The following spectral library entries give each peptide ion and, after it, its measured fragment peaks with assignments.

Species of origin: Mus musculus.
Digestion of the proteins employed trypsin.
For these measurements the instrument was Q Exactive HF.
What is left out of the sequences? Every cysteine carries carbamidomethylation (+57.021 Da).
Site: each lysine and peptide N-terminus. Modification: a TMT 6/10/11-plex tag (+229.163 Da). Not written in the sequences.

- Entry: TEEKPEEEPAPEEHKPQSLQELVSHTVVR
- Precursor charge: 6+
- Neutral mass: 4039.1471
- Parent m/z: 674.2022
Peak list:
101.072 Th / 55 (Imm-Q); 102.056 Th / 166 (Imm-E); 110.072 Th / 431 (Imm-H); 115.087 Th / 71; 141.102 Th / 76;
175.119 Th / 195 (y1); 199.108 Th / 135 (int PE-CO); 225.098 Th / 61 (int SH); 226.119 Th / 122 (int PQ); 227.103 Th / 205 (int PE);
230.171 Th / 999 (cleaved tag); 241.082 Th / 56; 262.184 Th / 95; 313.151 Th / 103 (int PQS); 313.244 Th / 67;
330.271 Th / 50; 343.255 Th / 53; 356.146 Th / 158 (int PEE); 373.257 Th / 57 (y3); 376.276 Th / 97;
386.260 Th / 88; 425.735 Th / 98; 430.287 Th / 59; 433.298 Th / 64; 459.788 Th / 121;
460.262 Th / 65 (b2); 473.284 Th / 61; 473.785 Th / 573 (b4^2+); 474.303 Th / 139 (y4); 490.320 Th / 99;
495.325 Th / 60 (int HK); 529.356 Th / 56; 572.841 Th / 60; 586.833 Th / 316 (b6^2+); 589.300 Th / 75 (b3);
610.339 Th / 60; 611.364 Th / 99 (y5); 621.380 Th / 110; 624.363 Th / 63 (int EHK); 637.358 Th / 170;
642.345 Th / 60 (b7-H2O^2+); 650.854 Th / 53; 651.354 Th / 475 (b7^2+); 698.397 Th / 280 (y6); 701.879 Th / 312;
715.377 Th / 75; 715.876 Th / 729 (b8^2+); 764.404 Th / 148 (b9^2+); 766.901 Th / 68; 785.922 Th / 71;
789.432 Th / 59; 797.465 Th / 166 (y7); 799.921 Th / 184 (b10^2+); 816.770 Th / 48 (b15^3+); 819.479 Th / 49;
831.477 Th / 54; 850.463 Th / 117 (int PEEHK); 858.518 Th / 54; 910.548 Th / 92 (y8); 1039.592 Th / 105 (y9);
1167.648 Th / 78 (y10); 1190.697 Th / 63; 1367.764 Th / 49 (y12); 1592.877 Th / 74 (y14)
Estimated confidence: high, 99%